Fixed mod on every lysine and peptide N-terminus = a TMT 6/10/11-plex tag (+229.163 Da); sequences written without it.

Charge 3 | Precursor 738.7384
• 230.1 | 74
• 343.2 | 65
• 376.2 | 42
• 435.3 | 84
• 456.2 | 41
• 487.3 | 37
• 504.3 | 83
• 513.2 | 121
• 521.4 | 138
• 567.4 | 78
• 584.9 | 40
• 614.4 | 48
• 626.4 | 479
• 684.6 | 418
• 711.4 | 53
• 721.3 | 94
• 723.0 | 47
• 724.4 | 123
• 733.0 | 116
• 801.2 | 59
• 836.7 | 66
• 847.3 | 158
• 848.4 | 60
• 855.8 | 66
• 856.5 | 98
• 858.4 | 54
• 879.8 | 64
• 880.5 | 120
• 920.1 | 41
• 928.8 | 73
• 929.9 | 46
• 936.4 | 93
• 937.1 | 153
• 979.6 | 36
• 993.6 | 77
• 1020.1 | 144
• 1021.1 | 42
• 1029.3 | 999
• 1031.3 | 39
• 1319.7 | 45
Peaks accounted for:
y1 +K 376.2
y2 +Q 504.3
y7++ 521.4
y12++ 801.2
y13++ +A 836.7
y14++ +S 879.8
y15++ +L 936.4
b1 +L 343.2
b2 +L 456.2
b4 +SA 614.4
b6 +ML 858.4
b11++ 684.6
b14++ +LTE 855.8
b15++ +Q 920.1
y2-NH3 487.3
precursor-H2O+++ 733.0
Ranking:
  LLSAMLVSEGDLTEQK + a sodium ion in place of a proton (+21.982 Da) (site open) (probable, 90%)
Source protein: Sister chromatid cohesion protein PDS5 homolog A (PDS5A, Q29RF7); Species: Homo sapiens; Precursor neutral mass: 2213.193 Da

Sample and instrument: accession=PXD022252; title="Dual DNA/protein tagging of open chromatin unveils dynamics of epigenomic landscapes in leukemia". Species: Homo sapiens. Recorded for this sample: material: nuclear lysate; extract: streptavidin enrichment of biotin-tagged chromatin proteins. For digestion, trypsin was used. MS/MS on LTQ Orbitrap, fragmentation by CID. MS2 resolution: low (0.5 m/z tolerance).